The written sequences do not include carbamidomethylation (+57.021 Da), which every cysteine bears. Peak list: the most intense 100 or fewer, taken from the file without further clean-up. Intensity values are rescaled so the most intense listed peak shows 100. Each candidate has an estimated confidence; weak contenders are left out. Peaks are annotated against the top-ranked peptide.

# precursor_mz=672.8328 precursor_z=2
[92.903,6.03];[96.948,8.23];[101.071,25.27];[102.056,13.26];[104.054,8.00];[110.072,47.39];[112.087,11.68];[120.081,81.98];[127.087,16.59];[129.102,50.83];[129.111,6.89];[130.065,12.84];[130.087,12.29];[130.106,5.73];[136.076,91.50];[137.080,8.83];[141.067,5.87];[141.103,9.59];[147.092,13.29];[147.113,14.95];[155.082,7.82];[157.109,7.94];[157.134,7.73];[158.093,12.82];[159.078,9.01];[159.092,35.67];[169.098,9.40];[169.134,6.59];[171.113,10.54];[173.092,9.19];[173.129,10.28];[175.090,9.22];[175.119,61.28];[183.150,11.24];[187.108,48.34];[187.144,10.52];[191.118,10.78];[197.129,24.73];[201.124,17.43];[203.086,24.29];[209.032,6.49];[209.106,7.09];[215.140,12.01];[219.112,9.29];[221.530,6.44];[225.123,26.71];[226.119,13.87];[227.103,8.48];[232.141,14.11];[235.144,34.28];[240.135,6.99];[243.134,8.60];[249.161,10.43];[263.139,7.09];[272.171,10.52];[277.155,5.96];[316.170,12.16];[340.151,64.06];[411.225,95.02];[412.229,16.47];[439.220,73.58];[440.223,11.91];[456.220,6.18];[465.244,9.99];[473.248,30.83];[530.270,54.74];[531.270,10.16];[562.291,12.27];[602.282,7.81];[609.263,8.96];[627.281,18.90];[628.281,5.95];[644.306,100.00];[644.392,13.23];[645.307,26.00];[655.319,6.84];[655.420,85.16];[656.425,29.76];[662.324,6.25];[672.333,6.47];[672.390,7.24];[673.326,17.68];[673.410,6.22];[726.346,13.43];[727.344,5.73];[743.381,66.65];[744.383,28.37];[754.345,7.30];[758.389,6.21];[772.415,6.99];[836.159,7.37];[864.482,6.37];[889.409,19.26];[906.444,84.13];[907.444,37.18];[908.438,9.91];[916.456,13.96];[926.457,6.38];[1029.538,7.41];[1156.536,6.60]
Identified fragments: 175.12 (y1 +R), 232.14 (y2 +G), 473.25 (y5 +PGS), 530.27 (y6 +G), 644.31 (y7 +N), 743.38 (y8 +V), 906.44 (y9 +Y), 225.12 (b2 +[Gln->pyro-Glu]-QI), 340.15 (b3 +D), 439.22 (b4 +V), 602.28 (b5 +Y), 157.11 (y1-H2O), 158.09 (y1-NH3), 456.22 (y5-NH3), 627.28 (y7-NH3), 197.13 (a2), 411.23 (a4), 127.09 (internal GP-CO), 155.08 (internal GP), 235.14 (internal VY-CO), 263.14 (internal VY), 101.07 (Imm-Q), 112.09 (Imm-R-NH3), 136.08 (Imm-Y), 137.08 (Imm-Y iso1), 412.23 (a4 iso1), 440.22 (b4 iso1), 531.27 (y6 iso1), 628.28 (y7-NH3 iso1), 645.31 (y7 iso1), 744.38 (y8 iso1), 907.44 (y9 iso1)
Proposed peptide: [Gln->pyro-Glu]-QIDVYVNGPGSGR 0.99
PTMs: cyclisation to pyroglutamate on the N-terminus | Calculated mass: 1343.6470 Da | Backbone bonds with an ion: 9 of 12 | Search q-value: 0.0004 | Protein match: Small ribosomal subunit protein uS11 (rpsK, A0A0K2G9W5) | Residues: 79-91 | Taxon: Nitrospira moscoviensis | Precursor neutral mass: 1343.651 Da

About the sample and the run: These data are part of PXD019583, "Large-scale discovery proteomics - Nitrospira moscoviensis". Derived from Nitrospira moscoviensis. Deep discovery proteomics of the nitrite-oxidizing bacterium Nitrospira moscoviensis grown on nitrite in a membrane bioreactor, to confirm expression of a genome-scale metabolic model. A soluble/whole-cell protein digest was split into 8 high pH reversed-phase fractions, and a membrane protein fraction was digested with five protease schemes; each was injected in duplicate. The protease here was trypsin. Analysis was carried out on Q Exactive.